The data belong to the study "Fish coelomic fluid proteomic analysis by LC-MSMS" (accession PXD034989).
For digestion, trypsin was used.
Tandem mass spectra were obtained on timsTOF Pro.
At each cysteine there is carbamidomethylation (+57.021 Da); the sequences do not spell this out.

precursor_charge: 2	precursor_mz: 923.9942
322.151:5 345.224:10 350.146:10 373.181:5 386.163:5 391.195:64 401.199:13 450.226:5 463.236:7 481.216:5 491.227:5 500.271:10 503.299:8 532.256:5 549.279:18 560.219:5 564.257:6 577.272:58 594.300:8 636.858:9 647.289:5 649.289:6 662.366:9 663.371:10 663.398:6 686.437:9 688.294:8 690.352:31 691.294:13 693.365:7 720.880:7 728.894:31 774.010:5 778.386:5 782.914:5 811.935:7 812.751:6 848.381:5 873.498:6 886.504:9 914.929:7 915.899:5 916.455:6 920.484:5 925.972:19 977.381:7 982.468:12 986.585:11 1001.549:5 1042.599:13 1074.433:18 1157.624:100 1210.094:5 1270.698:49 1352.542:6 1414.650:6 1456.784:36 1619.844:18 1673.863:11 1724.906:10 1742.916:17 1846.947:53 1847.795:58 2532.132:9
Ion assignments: y3 +AVR = 345.224; y8 = 886.504; y10 +GV = 1042.599; y11 +D = 1157.624; y12 +I = 1270.698; y13 +W = 1456.784; y13++ = 728.894; y14 +Y = 1619.844; b3 +NLY = 391.195; b4 +W = 577.272; b5 +I = 690.352; b3-H2O = 373.181; a4 = 549.279; a5 = 662.366; internal YW-CO = 322.151; internal YW = 350.146; internal DGVN = 386.163
Interpretation: NLYWIDGVNSQIVAVR
Chance of being right: 90%
Other contenders: none in contention
PTMs: none
Chemical formula: C84H131N23O24
Share of listed intensity explained: 50%
Backbone bonds with an ion: 7 of 15
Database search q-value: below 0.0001
Source protein: Very low-density lipoprotein receptor-like (lrp13, A0A8C9ZWA4)
Residues: 620-635
Measured neutral mass: 1845.974 Da